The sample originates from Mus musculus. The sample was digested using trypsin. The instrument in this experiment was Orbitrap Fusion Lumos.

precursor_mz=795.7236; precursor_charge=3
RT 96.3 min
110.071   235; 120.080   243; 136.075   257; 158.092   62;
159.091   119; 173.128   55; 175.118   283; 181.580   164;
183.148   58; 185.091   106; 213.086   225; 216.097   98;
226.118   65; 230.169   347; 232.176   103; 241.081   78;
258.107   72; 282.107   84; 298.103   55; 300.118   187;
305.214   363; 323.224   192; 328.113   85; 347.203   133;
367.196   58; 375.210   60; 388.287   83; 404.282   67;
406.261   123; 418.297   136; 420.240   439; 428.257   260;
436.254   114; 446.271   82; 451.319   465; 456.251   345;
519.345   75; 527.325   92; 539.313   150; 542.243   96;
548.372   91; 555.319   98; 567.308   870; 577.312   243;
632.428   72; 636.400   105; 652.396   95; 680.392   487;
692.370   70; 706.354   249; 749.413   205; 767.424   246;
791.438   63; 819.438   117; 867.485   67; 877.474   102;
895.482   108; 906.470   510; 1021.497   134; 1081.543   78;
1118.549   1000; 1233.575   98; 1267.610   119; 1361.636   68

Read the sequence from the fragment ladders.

The uncharged mass of the precursor at m/z 795.7236 (3+) is 2384.149 Da.

y ladder as read from the C-terminus, with water plus a proton (19.018) as the base:
y1 175.118: +156.100 = R
y3 347.203: +172.085 = tentatively A + T, order unknown
y4 446.271: +99.068 = V
y5 577.312: +131.041 = M
y6 706.354: +129.042 = E
y7 819.438: +113.084 = L/I
y8 906.470: +87.032 = S
y9 1021.497: +115.027 = D
y10 1118.549: +97.052 = P
y11 1233.575: +115.026 = D
y ion 1361.636: +128.061 = tentatively Q, or A + G, order unknown
Gap from the last y ion to MH+: 1023.52 = a gap, left open

b ladder as read from the N-terminus, with a proton (1.007) as the base:
b1 420.240: +419.233 = D with the terminal +304.21
b2 567.308: +147.068 = F
b3 680.392: +113.084 = L/I
b4 767.424: +87.032 = S
b5 895.482: +128.058 = Q
b ion 1081.543: +186.061 = tentatively W, or A + D, or E + G, order unknown
b ion 1267.610: +186.067 = tentatively W, or A + D, or E + G, order unknown

b 895.482 plus y 1361.636 differs from the neutral mass plus two protons by 129.05 = E
b 1081.543 plus y 1361.636 differs from the neutral mass plus two protons by 57.02 = G
b 1081.543 plus y 1233.575 differs from the neutral mass plus two protons by 71.05 = A

Together the steps give (tmtpro)-DFLSQEGADPDSLEMV[gap 172.085]R, with each open stretch written as its mass. L stands for leucine or isoleucine, which have the same mass.

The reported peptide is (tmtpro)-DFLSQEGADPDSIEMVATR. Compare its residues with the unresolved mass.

Gap 172.085 -> AT (172.085)
Its calculated mass is 2384.149 Da, and the precursor gives 2384.149.

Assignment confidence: near certain, 99%
Ion assignments:
m/z 120.080: F immonium
m/z 158.092: y1-NH3
m/z 175.118: y1
m/z 185.091: int DP-CO
m/z 213.086: int DP
m/z 216.097: int SQ
m/z 258.107: int QE
m/z 282.107: int PDS-H2O
m/z 300.118: int PDS
m/z 305.214: whole tag
m/z 328.113: int DPD
m/z 347.203: y3
m/z 420.240: b1
m/z 428.257: y4-H2O
m/z 446.271: y4
m/z 539.313: a2
m/z 542.243: int PDSIE
m/z 567.308: b2
m/z 577.312: y5
m/z 652.396: a3
m/z 680.392: b3
m/z 706.354: y6
m/z 749.413: b4-H2O
m/z 767.424: b4
m/z 819.438: y7
m/z 867.485: a5
m/z 877.474: b5-H2O
m/z 895.482: b5
m/z 906.470: y8
m/z 1021.497: y9
m/z 1081.543: b7
m/z 1118.549: y10
m/z 1233.575: y11
m/z 1267.610: b9
m/z 1361.636: y13